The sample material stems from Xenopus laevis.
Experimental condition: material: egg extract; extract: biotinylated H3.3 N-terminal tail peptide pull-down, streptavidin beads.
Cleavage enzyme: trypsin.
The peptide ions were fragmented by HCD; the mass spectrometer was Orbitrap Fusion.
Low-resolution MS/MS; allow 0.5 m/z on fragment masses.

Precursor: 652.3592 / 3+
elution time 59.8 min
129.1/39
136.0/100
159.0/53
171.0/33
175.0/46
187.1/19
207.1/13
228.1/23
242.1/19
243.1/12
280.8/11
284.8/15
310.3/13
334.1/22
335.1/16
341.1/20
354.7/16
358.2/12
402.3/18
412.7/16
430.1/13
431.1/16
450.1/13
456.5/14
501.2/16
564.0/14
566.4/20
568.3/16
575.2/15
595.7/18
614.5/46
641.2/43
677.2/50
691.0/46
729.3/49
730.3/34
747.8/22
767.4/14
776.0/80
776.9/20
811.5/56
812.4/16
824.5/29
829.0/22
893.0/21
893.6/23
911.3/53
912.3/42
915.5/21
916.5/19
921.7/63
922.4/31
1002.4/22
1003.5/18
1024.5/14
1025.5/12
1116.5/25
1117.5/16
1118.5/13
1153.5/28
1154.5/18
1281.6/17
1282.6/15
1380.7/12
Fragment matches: 136.0 imm. Y, 171.0 b2, 175.0 y1, 334.1 b3, 412.7 y7^2+, 501.2 y4-18, 566.4 b11^2+, 568.3 y10-18^2+, 575.2 b6, 595.7 y16^3+, 641.2 y11^2+, 677.2 y6, 691.0 y12^2+, 747.8 y13^2+, 776.0 y14^2+, 811.5 y15^2+, 824.5 y7, 893.0 y16^2+, 911.3 y8, 921.7 y17^2+, 1024.5 y9, 1153.5 y10, 1154.5 y10 M+1, 1281.6 y11, 1282.6 y11 M+1, 1380.7 y12
Shortlist: {"LGYAGIVKEISFGTTKDR": 0.99}
Modified residues: none
Monoisotopic mass: 1954.0524 Da
Precursor mass error: +1.7 ppm
Explained intensity: 52%
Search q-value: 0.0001
Neutral mass: 1954.056 Da